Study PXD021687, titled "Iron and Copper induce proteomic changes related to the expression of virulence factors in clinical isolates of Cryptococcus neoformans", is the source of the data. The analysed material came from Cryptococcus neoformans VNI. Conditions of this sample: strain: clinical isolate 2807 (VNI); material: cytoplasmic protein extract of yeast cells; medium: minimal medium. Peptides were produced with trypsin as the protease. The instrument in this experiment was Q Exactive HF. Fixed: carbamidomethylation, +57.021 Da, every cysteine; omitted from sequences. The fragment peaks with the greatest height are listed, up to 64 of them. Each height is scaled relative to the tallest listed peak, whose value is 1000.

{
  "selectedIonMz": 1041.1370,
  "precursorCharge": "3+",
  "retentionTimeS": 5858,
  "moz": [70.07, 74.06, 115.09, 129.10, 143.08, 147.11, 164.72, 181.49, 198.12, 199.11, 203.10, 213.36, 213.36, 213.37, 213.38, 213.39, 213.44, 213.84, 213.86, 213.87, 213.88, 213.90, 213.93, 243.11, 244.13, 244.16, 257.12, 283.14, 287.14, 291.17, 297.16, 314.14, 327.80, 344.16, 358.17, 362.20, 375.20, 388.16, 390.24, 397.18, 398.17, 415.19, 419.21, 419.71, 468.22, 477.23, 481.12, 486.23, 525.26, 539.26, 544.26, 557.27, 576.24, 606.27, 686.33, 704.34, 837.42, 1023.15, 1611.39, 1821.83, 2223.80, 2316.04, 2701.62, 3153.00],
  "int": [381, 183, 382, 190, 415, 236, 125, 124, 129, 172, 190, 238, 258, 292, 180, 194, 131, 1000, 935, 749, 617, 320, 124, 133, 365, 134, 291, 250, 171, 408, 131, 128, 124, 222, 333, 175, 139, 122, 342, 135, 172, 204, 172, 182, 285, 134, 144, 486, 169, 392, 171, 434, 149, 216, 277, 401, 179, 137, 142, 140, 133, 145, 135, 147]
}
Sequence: AATGGQAFPQAVFDHWEEM[Oxidation]NSNPTEVGSK, probability 0.90
Mods: oxidation on M19; Formula: C135H197N37O47S; Theoretical neutral mass: 3120.3883 Da; Intensity explained: 42%; Backbone bonds with an ion: 9 of 28; Taxon: Cryptococcus neoformans; Observed mass: 3120.389 Da; Residues the ladder does not order: P9-E25, G27-S28
Annotation:
- y1, 147.11
- y1^2, 74.06
- y3, 291.17
- y4, 390.24
- b2, 143.08
- b3, 244.13
- b5, 358.17
- b6, 486.23
- b7, 557.27
- b8, 704.34
- y1-H2O, 129.10
- b4-H2O, 283.14
- b6-H2O, 468.22
- b7-H2O, 539.26
- b8-H2O, 686.33
- a2, 115.09
- internal GGQ, 243.11
- internal GQA, 257.12
- internal ATGG, 287.14
- internal PQA, 297.16
- internal GGQA, 314.14
- internal TGGQ, 344.16
- imm P, 70.07